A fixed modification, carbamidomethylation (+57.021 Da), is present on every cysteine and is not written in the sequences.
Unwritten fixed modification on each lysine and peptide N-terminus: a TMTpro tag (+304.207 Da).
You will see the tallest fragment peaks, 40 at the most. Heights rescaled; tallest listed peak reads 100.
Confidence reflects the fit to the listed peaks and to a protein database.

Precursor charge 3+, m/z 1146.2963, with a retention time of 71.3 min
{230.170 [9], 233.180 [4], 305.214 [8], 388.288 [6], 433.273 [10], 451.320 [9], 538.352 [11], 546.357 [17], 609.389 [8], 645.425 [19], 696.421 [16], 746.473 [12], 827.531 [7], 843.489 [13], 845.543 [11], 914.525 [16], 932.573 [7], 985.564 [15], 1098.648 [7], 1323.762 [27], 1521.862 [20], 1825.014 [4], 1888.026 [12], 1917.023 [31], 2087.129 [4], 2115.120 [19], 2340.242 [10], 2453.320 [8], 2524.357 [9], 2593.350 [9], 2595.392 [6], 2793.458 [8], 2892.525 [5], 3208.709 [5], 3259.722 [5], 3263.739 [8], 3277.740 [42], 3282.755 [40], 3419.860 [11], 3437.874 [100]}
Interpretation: GAIVTVSSGSCCKPTPQLAAFSASK
Certainty: 0.99
Elemental formula: C131[13C]21H253N33[15N]6O45S2
Explained intensity: 40%
Backbone bonds with an ion: 16 of 24
From protein: Inactive hydroxysteroid dehydrogenase-like protein 1 (Hsdl1, Q4V8B7)
Protein positions: 198-222
Taxon: Rattus norvegicus
Observed mass: 3435.867 Da
Peaks accounted for: 305.214 = cleaved tag; 433.273 = b2; 451.320 = y1; 538.352 = y2; 546.357 = b3; 609.389 = y3; 645.425 = b4; 696.421 = y4; 746.473 = b5; 827.531 = b6-H2O; 843.489 = y5; 845.543 = b6; 914.525 = y6; 932.573 = b7; 985.564 = y7; 1098.648 = y8; 1323.762 = y10; 1521.862 = y12

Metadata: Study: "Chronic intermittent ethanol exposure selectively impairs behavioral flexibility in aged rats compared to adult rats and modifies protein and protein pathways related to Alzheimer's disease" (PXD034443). This one is from Rattus norvegicus. Experimental condition: material: hippocampus; time: young adult (8 weeks old at start); tmt mix: ethanol gavage and water gavage rats; fraction: 19. enzyme=trypsin. Recorded on Q Exactive HF.